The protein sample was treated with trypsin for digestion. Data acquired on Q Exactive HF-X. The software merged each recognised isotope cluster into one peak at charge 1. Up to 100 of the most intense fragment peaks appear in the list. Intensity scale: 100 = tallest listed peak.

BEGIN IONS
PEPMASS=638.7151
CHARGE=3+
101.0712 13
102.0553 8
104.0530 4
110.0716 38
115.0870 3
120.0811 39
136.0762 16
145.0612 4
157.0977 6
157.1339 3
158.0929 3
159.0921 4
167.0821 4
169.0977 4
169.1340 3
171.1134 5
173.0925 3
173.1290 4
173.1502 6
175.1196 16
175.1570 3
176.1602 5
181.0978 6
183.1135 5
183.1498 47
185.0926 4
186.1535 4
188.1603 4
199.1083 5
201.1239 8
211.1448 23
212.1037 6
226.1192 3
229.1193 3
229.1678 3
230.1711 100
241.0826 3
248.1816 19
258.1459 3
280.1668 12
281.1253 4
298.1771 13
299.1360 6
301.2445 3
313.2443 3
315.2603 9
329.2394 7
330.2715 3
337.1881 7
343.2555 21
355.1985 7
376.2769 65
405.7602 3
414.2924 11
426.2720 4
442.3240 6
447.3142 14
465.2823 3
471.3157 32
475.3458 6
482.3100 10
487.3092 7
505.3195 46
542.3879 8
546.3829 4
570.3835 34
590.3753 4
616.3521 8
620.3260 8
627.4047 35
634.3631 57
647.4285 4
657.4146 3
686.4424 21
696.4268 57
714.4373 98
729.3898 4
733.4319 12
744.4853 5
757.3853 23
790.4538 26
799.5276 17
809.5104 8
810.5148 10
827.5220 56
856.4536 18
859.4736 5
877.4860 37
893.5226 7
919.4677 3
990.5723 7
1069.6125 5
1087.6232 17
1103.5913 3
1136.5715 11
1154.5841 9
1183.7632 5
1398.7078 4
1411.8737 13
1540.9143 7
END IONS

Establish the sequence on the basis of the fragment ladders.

Charge 3+ and m/z 638.7151 put the neutral mass of the precursor at 1913.123 Da.

y-ion ladder, read starting at the C-terminus, from H2O plus a proton (19.018):
y1 376.2769: +357.2591 = K(+229.16)
y2 505.3195: +129.0426 = E
y3 634.3631: +129.0436 = E
y4 733.4319: +99.0688 = V
y5 790.4538: +57.0219 = G
y6 877.4860: +87.0322 = S
y7 990.5723: +113.0863 = L/I
y8 1087.6232: +97.0509 = P
Beyond the last y ion, up to the whole peptide (MH+): 826.51 = residues not identified by this step

b series, read from the N-terminus, starting from a proton (1.007):
b1 343.2555: +342.2482 = L/I with the terminal +229.16
b2 414.2924: +71.0369 = A
b3 471.3157: +57.0233 = G
b4 570.3835: +99.0678 = V
b5 627.4047: +57.0212 = G
b6 714.4373: +87.0326 = S
b7 827.5220: +113.0847 = L/I

The matched peptide is (+229.16)-IAGVGSLPLSGVEEK(+229.16), calculated mass 1913.124 Da. These steps cannot tell L from I.

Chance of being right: 99%
Assigned peaks: y1 at 376.2769 | y2 at 505.3195 | y3 at 634.3631 | y4 at 733.4319 | y5 at 790.4538 | y6 at 877.4860 | y7 at 990.5723 | y8 at 1087.6232 | b1 at 343.2555 | b2 at 414.2924 | b3 at 471.3157 | b4 at 570.3835 | b5 at 627.4047 | b6 at 714.4373 | b7 at 827.5220 | y2-H2O at 487.3092 | y3-H2O at 616.3521 | y6-H2O at 859.4736 | y8-H2O at 1069.6125 | b6-H2O at 696.4268 | b7-H2O at 809.5104 | a1 at 315.2603 | a4 at 542.3879 | a6 at 686.4424 | a7 at 799.5276 | GS internal at 145.0612 | GV internal at 157.0977 | SL-CO internal at 173.1290 | SL-H2O internal at 183.1135 | LP-CO internal at 183.1498 | SL internal at 201.1239 | LP internal at 211.1448 | VE internal at 229.1193 | GSL internal at 258.1459 | SLP-H2O internal at 280.1668 | SLP internal at 298.1771 | GSLP internal at 355.1985 | imm. E at 102.0553 | intact tag at 230.1711